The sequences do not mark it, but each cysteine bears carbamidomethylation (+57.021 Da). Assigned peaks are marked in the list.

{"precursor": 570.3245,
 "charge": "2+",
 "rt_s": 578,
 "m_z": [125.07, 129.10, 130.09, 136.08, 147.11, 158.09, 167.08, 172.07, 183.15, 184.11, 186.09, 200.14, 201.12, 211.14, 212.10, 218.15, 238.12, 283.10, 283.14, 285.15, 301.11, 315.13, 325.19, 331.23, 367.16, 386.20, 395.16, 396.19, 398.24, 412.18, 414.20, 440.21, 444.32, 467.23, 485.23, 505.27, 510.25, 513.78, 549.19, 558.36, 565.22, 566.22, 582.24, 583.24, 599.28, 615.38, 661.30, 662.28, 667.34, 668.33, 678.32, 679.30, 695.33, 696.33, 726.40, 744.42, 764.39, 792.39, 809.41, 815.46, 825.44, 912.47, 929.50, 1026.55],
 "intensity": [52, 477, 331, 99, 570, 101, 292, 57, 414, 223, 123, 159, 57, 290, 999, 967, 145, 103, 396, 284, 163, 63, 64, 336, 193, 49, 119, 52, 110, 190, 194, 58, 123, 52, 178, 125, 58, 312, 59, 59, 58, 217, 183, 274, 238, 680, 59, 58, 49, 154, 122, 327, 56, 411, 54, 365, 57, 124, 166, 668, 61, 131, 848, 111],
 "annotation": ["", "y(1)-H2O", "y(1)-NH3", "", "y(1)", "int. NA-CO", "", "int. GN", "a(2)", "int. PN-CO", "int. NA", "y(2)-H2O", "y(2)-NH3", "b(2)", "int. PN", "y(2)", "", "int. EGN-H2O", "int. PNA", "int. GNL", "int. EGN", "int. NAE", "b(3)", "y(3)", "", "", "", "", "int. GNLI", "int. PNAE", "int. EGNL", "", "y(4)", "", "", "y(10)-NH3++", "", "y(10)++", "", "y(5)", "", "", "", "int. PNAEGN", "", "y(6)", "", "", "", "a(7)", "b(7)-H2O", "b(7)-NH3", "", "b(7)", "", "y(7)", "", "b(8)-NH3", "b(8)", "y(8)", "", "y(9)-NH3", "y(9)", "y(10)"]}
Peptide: LPNAEGNLIAK
Confidence: 0.99
Chemical formula: C50H86N14O16
Calculated monoisotopic mass: 1138.6346 Da
Precursor mass error: -0.2 ppm
Explained intensity: 82%
Bonds covered: 10 of 10
Observed mass: 1138.634 Da
Specificity: one end was not made by the enzyme
Residues the ladder does not order: none

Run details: Sample species: Arabidopsis thaliana. Conditions of this sample: material: recombinant GST-RCD1 protein; treatment: in vitro kinase assay with GST-PPK4; extract: TiO2 phosphopeptide enrichment. Proteolysis was carried out with trypsin. Instrument and fragmentation method: Q Exactive HF, HCD.